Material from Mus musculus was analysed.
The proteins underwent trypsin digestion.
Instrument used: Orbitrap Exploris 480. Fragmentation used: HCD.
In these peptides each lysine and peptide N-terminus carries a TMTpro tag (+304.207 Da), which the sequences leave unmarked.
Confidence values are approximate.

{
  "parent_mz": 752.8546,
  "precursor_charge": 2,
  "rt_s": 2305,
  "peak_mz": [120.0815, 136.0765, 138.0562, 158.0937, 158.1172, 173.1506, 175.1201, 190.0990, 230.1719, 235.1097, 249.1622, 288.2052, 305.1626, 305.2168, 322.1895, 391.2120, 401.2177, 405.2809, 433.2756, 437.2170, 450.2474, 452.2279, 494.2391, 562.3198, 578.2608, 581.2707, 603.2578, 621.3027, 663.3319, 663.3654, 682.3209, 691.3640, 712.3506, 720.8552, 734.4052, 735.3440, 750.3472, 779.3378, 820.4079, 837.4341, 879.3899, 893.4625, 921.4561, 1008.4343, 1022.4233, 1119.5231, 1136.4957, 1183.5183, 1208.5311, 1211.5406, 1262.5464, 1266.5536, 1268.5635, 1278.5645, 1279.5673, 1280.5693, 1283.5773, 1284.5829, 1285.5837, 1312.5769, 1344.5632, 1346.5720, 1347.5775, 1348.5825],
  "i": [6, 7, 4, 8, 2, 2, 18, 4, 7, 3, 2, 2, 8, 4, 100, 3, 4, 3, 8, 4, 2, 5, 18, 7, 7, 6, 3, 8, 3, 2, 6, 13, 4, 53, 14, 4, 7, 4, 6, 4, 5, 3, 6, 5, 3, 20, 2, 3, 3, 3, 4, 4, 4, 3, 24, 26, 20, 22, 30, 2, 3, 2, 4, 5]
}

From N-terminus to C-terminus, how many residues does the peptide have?
9 amino acid residues.

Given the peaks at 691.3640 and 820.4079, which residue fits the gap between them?
The gap comes to 129.0439. The residue that fits is glutamate (E), residue mass 129.0426.

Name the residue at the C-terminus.
R, arginine.

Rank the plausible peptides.
QEEETM[+15.9949]DFR
ID confidence: secure, 99%
Alternatives: none in contention

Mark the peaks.
322.1895 → y2
720.8552 → precursor-CH4SO²⁺
1119.5231 → b7-CH4SO
175.1201 → y1
691.3640 → b3
621.3027 → y5-CH4SO
433.2756 → b1
158.0937 → y1-NH3
305.1626 → y2-NH3
562.3198 → b2
750.3472 → y6-CH4SO
120.0815 → imm(F)
820.4079 → b4
921.4561 → b5
1008.4343 → y8-CH4SO
879.3899 → y7-CH4SO
305.2168 → intact tag
437.2170 → y3
405.2809 → a1
1183.5183 → b7
893.4625 → a5
663.3654 → a3
1312.5769 → b8-H2O

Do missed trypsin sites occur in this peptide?
Count: 0.